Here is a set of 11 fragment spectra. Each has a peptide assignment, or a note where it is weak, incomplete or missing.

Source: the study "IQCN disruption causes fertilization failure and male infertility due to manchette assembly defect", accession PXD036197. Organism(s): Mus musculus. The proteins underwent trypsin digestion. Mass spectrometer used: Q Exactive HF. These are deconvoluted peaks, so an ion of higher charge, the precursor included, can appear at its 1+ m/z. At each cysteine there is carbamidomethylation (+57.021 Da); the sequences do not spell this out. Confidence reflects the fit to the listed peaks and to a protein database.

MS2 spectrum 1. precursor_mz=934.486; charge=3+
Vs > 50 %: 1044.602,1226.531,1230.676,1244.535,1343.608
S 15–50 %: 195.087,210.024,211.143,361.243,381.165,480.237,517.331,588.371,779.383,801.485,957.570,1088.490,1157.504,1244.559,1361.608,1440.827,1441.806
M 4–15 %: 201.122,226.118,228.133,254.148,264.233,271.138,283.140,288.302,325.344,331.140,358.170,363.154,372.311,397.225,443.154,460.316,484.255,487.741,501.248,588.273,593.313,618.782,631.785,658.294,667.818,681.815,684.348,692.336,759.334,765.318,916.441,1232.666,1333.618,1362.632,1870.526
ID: HGWVLGEHGDSSVPIWSGVNVAGVTLK
Conf.: 99%
Neutral mass: 2800.436 Da
Ions assigned: 1244.535 is b12-H2O, 1343.608 is b13-H2O, 1230.676 is y12, 1044.602 is y11, 1440.827 is y14, 957.570 is y10, 195.087 is b2, 1088.490 is b10, 779.383 is b7, 1361.608 is b13, 361.243 is y3, 211.143 is internal PI, 801.485 is y8, 517.331 is y5, 588.371 is y6, 480.237 is b4, 1157.504 is b11-H2O, 381.165 is b3, 1333.618 is a13, 588.273 is b11²⁺, 631.785 is b12²⁺, 201.122 is internal VT, 484.255 is internal PIWS, 916.441 is b8, 271.138 is internal GVN, 363.154 is b3-H2O, 593.313 is b5, 331.140 is internal WSG, 358.170 is internal SGVN, 228.133 is internal VAG, 460.316 is y4, 397.225 is internal PIW

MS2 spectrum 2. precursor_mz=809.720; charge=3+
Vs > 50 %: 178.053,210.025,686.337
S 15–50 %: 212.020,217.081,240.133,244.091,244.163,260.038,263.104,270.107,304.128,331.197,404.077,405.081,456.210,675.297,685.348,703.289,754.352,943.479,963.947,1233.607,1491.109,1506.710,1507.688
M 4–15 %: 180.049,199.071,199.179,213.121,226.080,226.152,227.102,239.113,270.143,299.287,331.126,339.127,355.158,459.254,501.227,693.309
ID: ASENVGTYVSWYQ(deam)QKPEQSPK
Conf.: 45%
Runners-up: ASENVGTYVSWYQQ(deam)KPEQSPK (40%)
The fragments leave the site open.
Neutral mass: 2426.138 Da
Ions assigned, taking the likeliest candidate: 963.947 is y16²⁺, 685.348 is y6, 1233.607 is y10, 244.163 is y2, 1506.710 is y12, 331.197 is y3, 270.107 is b3-H2O, 501.227 is b5, 226.152 is y2-H2O, 355.158 is internal PEQ, 459.254 is y4

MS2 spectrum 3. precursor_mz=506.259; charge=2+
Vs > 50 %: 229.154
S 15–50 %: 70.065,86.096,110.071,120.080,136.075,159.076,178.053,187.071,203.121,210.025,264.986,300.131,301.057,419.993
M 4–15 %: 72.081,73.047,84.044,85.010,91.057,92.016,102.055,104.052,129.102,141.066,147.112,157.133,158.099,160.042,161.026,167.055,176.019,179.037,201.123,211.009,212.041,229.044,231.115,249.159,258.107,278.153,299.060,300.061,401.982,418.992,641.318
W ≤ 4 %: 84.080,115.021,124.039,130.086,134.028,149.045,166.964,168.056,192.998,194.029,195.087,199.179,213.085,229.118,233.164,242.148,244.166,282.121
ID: GEALDLLHGS
Conf.: 40%
Runners-up: anything else (60%)
Neutral mass: 1010.503 Da
Ions assigned: 86.096 is immonium L/I, 187.071 is b2, 300.131 is y3, 110.071 is immonium H, 159.076 is a2, 258.107 is b3, 84.044 is immonium E-H2O, 641.318 is y6, 102.055 is immonium E, 282.121 is y3-H2O

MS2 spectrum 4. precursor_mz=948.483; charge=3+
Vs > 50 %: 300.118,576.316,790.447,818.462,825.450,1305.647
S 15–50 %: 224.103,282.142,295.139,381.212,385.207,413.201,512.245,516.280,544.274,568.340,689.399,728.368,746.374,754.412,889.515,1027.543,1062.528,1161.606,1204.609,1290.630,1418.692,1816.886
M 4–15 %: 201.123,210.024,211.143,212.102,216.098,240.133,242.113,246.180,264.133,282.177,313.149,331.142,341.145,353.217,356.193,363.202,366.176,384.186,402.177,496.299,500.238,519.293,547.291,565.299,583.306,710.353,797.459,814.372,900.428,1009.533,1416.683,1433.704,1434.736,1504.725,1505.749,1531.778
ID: TTPPSVYPLAPGSAAQTN(-nh3)SMVTLGCLVK
Conf.: 35%
Runners-up: anything else (65%)
Neutral mass: 2842.427 Da
Ions assigned: 790.447 is y7, 1305.647 is y12, 576.316 is y5, 544.274 is internal PPSVY, 1816.886 is y18, 512.245 is internal PGSAAQ, 889.515 is y8, 689.399 is y6, 224.103 is internal PGS-H2O, 1204.609 is y11, 282.142 is b3-H2O, 381.212 is internal PPSV, 746.374 is b7, 1027.543 is b10, 246.180 is y2, 1416.683 is y13-NH3, 242.113 is internal PGS, 331.142 is internal LGC, 384.186 is internal PGSAA, 1433.704 is y13, 313.149 is internal APGS, 519.293 is y4, 583.306 is b6, 565.299 is b6-H2O, 1009.533 is b10-H2O, 900.428 is y18-NH3²⁺, 216.098 is internal GSA

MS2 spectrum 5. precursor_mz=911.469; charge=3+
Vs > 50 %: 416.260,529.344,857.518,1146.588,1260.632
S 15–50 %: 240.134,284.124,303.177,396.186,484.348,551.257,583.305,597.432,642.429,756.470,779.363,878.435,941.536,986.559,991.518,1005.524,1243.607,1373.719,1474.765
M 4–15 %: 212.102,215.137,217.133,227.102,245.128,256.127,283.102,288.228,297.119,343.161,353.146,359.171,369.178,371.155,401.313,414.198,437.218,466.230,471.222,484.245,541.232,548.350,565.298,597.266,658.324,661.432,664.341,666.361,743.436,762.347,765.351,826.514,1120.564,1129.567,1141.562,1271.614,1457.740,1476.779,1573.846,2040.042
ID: ASVSSPFPEGSLVTLNCETNLLLQR
Conf.: 99%
Neutral mass: 2731.385 Da
Ions assigned: 1260.632 is y10, 416.260 is y3, 1146.588 is y9, 857.518 is y7, 529.344 is y4, 986.559 is y8, 1474.765 is y12, 303.177 is y2, 756.470 is y6, 1373.719 is y11, 240.134 is b3-H2O, 642.429 is y5, 1243.607 is y10-NH3, 284.124 is internal PEG, 583.305 is internal PEGSLV, 217.133 is internal PF-CO, 227.102 is internal PE, 371.155 is internal PEGS, 1129.567 is y9-NH3, 2040.042 is y18-NH3, 414.198 is b5-H2O, 471.222 is internal PFPE, 1573.846 is y13, 245.128 is internal PF, 1457.740 is y12-NH3, 215.137 is internal TL, 658.324 is b7-H2O

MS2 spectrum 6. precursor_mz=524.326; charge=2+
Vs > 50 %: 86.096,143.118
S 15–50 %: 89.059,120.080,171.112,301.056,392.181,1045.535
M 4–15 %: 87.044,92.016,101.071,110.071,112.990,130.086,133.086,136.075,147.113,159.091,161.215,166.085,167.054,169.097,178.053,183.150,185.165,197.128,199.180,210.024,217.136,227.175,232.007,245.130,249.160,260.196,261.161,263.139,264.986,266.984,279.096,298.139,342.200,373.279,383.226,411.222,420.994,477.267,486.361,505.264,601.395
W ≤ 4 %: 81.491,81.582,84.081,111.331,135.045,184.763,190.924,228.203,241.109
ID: LDYILGLKI
Conf.: 40%
Runners-up: anything else (60%)
Neutral mass: 1046.637 Da
Ions assigned: 86.096 is immonium L/I, 392.181 is b3, 505.264 is b4, 136.075 is immonium Y, 373.279 is y3, 260.196 is y2, 84.081 is immonium K-NH3

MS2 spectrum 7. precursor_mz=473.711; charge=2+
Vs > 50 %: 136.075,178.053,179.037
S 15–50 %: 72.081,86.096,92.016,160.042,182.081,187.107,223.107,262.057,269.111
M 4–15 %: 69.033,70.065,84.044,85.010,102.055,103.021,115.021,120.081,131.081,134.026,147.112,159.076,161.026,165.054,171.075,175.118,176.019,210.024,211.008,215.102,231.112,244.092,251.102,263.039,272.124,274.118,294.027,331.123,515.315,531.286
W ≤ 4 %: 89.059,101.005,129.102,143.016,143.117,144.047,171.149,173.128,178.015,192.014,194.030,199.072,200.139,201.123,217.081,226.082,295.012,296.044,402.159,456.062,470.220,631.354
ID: ASENIYSY
Conf.: 50%
Runners-up: anything else (50%)
Neutral mass: 945.407 Da
Ions assigned: 136.075 is immonium Y, 182.081 is y1, 86.096 is immonium L/I, 269.111 is y2, 251.102 is y2-H2O, 102.055 is immonium E, 159.076 is b2, 331.123 is internal SEN, 131.081 is a2, 84.044 is immonium E-H2O, 402.159 is b4

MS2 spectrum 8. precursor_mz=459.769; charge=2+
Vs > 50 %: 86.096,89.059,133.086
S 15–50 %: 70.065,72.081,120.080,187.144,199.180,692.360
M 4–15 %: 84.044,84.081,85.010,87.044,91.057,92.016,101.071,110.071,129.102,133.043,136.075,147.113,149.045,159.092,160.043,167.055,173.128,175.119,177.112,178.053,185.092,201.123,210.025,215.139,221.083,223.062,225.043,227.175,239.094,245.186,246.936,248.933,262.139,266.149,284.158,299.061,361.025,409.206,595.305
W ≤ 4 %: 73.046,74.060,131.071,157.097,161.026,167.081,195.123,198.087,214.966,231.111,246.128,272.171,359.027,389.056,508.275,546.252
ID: LLPSVFDK
Conf.: 90%
Neutral mass: 917.523 Da
Ions assigned: 86.096 is immonium L/I, 199.180 is a2, 70.065 is immonium P, 72.081 is immonium V, 692.360 is y6, 120.080 is immonium F, 129.102 is y1-H2O, 227.175 is b2, 147.113 is y1, 409.206 is y3, 262.139 is y2, 595.305 is y5, 84.081 is immonium K-NH3, 284.158 is internal PSV, 266.149 is internal PSV-H2O, 508.275 is y4, 246.128 is y4-NH3²⁺, 546.252 is internal PSVFD

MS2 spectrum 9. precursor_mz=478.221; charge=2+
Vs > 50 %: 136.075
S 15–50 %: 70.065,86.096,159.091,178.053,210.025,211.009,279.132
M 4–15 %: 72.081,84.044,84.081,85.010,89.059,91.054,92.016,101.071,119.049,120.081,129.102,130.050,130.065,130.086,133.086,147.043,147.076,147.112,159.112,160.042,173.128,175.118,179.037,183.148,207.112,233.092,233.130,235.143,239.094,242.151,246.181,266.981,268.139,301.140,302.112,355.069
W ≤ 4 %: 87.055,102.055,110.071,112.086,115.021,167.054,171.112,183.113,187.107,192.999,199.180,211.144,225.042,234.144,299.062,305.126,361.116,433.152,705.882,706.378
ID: not identified
Neutral mass: 954.427 Da

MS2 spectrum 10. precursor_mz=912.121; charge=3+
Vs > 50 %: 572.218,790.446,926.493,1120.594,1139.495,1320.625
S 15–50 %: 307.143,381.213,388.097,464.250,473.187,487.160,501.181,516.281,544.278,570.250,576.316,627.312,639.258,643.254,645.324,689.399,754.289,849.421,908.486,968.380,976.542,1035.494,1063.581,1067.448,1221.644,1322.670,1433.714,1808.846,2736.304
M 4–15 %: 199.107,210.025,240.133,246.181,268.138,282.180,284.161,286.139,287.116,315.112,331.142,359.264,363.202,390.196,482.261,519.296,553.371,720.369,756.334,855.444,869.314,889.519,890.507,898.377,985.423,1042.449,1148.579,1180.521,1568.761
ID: TPPSVYPLAPGCGDTTGSSVTLGCLVK
Conf.: 99%
Neutral mass: 2733.341 Da
Ions assigned: 926.493 is b9, 1120.594 is y11, 790.446 is y7, 576.316 is y5, 1808.846 is y18, 487.160 is internal PGCGD, 908.486 is b9-H2O, 544.278 is internal PPSVY, 645.324 is b6, 976.542 is y9, 1221.644 is y12, 1063.581 is y10, 381.213 is internal PPSV, 627.312 is b6-H2O, 464.250 is b5-H2O, 689.399 is y6, 315.112 is internal PGC, 519.296 is y4, 889.519 is y8, 282.180 is internal PLA, 199.107 is b2, 331.142 is internal LGC, 246.181 is y2, 359.264 is y3, 482.261 is b5, 284.161 is internal PSV

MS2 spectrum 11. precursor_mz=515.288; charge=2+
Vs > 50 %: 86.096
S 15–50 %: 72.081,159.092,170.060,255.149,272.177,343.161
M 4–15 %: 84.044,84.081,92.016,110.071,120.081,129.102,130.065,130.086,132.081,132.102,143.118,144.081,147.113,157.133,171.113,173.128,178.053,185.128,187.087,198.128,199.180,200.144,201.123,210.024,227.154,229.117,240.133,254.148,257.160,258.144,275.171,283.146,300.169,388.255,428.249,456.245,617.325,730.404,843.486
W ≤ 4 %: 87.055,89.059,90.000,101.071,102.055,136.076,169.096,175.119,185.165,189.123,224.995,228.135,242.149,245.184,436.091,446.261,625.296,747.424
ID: WLLNDLQK
Conf.: 95%
Neutral mass: 1028.561 Da
Ions assigned: 86.096 is immonium L/I, 159.092 is immonium W, 272.177 is a2, 343.161 is internal LND, 730.404 is y6, 129.102 is y1-H2O, 258.144 is y2-NH3, 147.113 is y1, 84.081 is immonium K-NH3, 130.086 is y1-NH3, 84.044 is immonium Q-NH3, 275.171 is y2, 388.255 is y3, 300.169 is b2, 617.325 is y5, 843.486 is y7, 257.160 is y2-H2O, 456.245 is internal LLND, 101.071 is immonium Q, 625.296 is b5-NH3, 87.055 is immonium N